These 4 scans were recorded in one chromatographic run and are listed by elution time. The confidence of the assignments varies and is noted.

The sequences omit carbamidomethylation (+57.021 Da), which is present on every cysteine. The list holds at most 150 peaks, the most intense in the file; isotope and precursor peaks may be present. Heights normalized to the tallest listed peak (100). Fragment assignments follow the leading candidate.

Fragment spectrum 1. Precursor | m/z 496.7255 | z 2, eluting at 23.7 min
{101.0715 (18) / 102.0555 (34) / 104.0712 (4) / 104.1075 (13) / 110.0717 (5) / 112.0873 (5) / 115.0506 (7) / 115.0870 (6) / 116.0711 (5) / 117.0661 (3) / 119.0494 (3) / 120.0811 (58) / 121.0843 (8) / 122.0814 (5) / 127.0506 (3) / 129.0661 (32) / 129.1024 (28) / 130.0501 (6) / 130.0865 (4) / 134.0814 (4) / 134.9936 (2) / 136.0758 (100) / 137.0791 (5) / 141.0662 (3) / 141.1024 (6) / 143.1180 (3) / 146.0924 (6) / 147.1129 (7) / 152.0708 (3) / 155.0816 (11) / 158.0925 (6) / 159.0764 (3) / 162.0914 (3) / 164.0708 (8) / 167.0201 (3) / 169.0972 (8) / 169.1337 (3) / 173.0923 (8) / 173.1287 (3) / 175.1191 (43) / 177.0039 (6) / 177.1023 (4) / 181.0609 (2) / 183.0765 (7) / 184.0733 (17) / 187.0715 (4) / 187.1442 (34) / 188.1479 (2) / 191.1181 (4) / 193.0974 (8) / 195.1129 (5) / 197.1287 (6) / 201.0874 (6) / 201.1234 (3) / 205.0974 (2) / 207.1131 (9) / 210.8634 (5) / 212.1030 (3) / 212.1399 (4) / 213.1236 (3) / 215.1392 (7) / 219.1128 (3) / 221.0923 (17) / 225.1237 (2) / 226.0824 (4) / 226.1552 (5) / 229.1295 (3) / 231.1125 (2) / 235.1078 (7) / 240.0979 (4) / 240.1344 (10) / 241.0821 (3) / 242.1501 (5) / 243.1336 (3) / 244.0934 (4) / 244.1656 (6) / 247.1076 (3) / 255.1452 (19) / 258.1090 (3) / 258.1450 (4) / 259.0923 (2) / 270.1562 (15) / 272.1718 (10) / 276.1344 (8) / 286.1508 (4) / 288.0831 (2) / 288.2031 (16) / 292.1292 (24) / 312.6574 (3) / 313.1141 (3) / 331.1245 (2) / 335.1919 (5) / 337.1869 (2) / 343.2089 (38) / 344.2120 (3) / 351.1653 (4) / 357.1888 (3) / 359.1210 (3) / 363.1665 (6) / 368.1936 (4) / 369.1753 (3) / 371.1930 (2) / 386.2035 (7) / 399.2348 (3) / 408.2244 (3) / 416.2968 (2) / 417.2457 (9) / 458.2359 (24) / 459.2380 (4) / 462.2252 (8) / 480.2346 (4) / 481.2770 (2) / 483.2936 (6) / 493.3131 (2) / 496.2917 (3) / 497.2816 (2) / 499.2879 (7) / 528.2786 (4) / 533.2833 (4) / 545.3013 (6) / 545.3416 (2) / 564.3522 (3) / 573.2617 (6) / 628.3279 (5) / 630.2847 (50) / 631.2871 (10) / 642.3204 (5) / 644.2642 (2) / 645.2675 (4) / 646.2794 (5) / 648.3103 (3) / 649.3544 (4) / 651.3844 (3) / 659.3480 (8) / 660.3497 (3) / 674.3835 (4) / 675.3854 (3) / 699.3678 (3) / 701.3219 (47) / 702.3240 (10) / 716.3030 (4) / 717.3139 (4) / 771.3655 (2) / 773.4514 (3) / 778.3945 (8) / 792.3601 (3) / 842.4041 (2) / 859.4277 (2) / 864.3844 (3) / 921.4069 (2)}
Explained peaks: a1 = 102.0555, imm R-NH3 = 112.0873, y1-NH3 = 158.0925, a2 = 173.0923, y1 = 175.1191, b2-H2O = 183.0765, b2 = 201.0874, y2-NH3 = 229.1295, b3-H2O = 240.0979, b3 = 258.1090, y4-H2O++ = 258.1450, y4 = 533.2833, y5 = 648.3103, y7 = 792.3601
Best candidate: EAGSDTWAR (40%)
Another precursor seems to contribute: KEQLEAENQELR [z=3] - y2 = 288.2031, b3 = 386.2035, y3 = 417.2457, b4 = 499.2879, y4 = 545.3013, b5 = 628.3279, y5 = 659.3480, b6 = 699.3678, y7 = 859.4277

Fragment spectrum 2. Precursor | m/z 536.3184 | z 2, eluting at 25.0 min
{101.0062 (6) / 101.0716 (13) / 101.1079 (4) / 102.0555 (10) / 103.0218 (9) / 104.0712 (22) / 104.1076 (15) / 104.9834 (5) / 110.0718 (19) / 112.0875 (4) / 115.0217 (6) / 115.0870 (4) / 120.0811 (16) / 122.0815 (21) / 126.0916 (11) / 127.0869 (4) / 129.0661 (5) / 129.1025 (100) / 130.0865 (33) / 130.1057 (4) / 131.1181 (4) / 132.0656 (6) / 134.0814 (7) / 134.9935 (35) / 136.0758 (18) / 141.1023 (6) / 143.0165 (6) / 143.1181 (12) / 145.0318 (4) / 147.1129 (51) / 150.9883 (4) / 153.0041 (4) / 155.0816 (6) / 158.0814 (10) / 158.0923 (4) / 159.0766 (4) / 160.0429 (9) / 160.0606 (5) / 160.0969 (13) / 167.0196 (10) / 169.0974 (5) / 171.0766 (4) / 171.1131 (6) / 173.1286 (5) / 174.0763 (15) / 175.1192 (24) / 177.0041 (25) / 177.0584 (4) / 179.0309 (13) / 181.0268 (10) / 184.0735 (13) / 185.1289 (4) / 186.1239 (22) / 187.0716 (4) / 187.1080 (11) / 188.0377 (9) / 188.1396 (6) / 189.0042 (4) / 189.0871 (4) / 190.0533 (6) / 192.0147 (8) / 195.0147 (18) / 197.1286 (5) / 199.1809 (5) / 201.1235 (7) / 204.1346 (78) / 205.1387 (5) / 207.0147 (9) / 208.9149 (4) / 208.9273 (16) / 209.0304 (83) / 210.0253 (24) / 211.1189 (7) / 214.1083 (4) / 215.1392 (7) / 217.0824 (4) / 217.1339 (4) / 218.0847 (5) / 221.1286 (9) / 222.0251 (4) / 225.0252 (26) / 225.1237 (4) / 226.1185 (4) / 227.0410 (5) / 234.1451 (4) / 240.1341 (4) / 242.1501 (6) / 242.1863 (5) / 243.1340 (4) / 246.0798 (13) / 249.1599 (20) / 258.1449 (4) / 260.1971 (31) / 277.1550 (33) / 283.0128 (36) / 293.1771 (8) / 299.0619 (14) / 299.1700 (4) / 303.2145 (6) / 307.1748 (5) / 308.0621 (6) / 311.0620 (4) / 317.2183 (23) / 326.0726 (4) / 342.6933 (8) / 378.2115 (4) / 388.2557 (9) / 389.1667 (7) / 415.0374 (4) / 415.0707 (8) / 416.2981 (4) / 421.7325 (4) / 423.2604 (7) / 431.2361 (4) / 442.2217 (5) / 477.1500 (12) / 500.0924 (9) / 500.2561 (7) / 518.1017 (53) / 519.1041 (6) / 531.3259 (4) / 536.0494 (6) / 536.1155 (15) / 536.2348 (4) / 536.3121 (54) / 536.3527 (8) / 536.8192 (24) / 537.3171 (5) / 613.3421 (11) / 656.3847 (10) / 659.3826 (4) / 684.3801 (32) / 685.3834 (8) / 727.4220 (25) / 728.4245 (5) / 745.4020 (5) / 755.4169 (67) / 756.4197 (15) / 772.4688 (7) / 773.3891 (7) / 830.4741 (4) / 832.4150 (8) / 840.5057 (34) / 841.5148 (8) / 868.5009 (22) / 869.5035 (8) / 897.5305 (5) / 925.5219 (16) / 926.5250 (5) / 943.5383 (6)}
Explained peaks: imm K = 101.1079, imm R-NH3 = 112.0875, y1-H2O = 129.1025, y1-NH3 = 130.0865, y1-H2O iso1 = 130.1057, y1 = 147.1129, y2-H2O = 186.1239, y2-NH3 = 187.1080, y2 = 204.1346, y2 iso1 = 205.1387, b2-NH3 = 211.1189, int. ALG = 242.1501, b6++ = 307.1748, y3 = 317.2183, b7++ = 342.6933, b8++ = 378.2115, y4 = 388.2557, b5 = 500.2561, b6 = 613.3421, a7 = 656.3847, b7 = 684.3801, b7 iso1 = 685.3834, a8 = 727.4220, a8 iso1 = 728.4245, b8 = 755.4169, b8 iso1 = 756.4197, a9 = 840.5057, a9 iso1 = 841.5148, b9 = 868.5009, b9 iso1 = 869.5035, a10 = 897.5305, b10 = 925.5219, b10 iso1 = 926.5250
Best candidate: ARANSLAALGK (95%)

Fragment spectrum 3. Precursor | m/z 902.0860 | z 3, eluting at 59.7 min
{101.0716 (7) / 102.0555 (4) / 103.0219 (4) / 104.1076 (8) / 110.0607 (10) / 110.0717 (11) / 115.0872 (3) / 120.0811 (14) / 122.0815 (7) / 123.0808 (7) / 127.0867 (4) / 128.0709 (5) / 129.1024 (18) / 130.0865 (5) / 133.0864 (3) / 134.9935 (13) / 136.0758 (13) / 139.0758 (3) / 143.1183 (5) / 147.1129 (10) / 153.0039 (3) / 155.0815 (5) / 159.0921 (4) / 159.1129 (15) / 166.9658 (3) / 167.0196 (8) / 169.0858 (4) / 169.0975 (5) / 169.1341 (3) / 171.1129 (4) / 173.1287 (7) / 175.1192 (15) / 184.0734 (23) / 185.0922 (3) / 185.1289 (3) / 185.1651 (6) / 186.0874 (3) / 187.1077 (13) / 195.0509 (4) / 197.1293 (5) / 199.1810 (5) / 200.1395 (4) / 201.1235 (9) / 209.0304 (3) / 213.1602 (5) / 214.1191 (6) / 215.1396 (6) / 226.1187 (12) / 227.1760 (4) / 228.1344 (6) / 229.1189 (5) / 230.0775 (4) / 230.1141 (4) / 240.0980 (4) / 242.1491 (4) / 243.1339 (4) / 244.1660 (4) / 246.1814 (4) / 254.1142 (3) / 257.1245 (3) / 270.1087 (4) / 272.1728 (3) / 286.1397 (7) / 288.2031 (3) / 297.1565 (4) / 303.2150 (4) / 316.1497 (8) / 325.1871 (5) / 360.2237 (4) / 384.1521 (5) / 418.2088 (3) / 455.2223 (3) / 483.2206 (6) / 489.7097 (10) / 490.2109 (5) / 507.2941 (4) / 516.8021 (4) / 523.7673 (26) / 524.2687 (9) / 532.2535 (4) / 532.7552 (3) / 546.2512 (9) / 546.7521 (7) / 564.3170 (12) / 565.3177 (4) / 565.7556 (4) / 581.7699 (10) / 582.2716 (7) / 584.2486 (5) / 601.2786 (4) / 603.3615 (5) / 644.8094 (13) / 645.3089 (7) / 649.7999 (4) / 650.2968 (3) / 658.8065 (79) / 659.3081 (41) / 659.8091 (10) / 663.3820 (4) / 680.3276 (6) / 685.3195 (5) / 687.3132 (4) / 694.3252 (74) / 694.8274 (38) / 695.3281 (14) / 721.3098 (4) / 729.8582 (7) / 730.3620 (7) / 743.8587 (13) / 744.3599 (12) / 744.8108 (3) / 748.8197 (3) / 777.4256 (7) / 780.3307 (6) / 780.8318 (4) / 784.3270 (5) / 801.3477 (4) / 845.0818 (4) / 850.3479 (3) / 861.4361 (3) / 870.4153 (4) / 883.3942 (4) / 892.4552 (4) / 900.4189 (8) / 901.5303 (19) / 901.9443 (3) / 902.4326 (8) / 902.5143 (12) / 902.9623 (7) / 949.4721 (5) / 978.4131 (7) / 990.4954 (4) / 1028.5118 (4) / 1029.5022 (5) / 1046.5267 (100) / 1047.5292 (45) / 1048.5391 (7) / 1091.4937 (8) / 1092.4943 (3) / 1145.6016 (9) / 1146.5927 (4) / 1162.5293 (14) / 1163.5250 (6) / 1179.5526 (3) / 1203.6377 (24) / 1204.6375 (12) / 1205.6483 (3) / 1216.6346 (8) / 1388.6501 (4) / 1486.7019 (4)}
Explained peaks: no assignments
Best candidate: unidentified

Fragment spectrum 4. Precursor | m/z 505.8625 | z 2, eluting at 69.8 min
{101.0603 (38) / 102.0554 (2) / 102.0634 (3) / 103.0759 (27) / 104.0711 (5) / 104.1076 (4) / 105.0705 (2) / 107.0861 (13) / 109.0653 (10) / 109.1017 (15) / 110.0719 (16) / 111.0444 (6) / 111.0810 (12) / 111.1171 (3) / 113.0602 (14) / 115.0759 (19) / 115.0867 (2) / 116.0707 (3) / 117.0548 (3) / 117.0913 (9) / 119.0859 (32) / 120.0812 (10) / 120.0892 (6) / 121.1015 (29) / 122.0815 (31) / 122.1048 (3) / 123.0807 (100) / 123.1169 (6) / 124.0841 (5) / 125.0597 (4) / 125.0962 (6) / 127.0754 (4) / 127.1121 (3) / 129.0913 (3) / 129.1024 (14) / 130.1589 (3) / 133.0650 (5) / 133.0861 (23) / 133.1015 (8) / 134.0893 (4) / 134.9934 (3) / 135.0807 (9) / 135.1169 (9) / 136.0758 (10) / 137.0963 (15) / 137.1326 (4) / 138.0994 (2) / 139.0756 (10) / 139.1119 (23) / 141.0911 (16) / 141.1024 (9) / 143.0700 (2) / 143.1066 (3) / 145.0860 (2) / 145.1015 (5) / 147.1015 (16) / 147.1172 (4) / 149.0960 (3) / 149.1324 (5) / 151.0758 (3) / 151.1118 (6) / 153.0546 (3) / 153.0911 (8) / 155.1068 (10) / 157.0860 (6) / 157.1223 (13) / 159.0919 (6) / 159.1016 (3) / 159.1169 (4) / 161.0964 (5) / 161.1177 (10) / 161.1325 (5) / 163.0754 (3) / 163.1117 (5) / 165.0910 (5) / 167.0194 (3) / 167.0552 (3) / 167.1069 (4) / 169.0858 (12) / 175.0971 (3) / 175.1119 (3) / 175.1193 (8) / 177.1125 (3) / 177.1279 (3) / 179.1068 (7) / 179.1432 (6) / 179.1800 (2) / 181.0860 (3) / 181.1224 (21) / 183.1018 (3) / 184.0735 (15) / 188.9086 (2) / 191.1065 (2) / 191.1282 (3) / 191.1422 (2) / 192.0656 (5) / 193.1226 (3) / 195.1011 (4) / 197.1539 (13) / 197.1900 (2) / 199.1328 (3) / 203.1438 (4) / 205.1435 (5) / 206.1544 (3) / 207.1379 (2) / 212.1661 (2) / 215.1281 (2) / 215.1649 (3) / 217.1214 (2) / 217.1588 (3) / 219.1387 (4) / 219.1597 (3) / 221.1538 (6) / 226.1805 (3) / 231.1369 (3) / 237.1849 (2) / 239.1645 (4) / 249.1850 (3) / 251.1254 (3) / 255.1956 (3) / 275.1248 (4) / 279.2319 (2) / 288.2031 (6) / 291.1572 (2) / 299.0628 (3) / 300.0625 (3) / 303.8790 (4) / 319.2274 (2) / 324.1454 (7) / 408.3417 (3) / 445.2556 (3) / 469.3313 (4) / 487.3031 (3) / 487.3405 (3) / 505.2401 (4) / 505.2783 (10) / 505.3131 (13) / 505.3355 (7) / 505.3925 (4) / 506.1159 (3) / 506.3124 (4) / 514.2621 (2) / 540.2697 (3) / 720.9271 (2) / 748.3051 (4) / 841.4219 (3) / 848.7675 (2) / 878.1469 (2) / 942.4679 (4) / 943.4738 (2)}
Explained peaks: no assignments
Best candidate: no reliable match

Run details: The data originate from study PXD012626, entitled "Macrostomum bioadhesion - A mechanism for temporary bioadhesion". Sample from Macrostomum lignano. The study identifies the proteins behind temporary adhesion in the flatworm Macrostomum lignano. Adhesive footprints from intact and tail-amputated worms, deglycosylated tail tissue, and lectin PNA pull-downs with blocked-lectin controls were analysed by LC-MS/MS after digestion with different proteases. Footprint, tail tissue or PNA pull-down proteins reduced (DTT), alkylated (iodoacetamide), digested with trypsin, chymotrypsin, V8, LysC or LysN, ZipTip C18 cleanup; nano-HPLC C18 column coupled to Q Exactive. Recorded for this sample: strain: DV1. Protease for the digest: trypsin. Instrument: Q Exactive; fragmentation: HCD.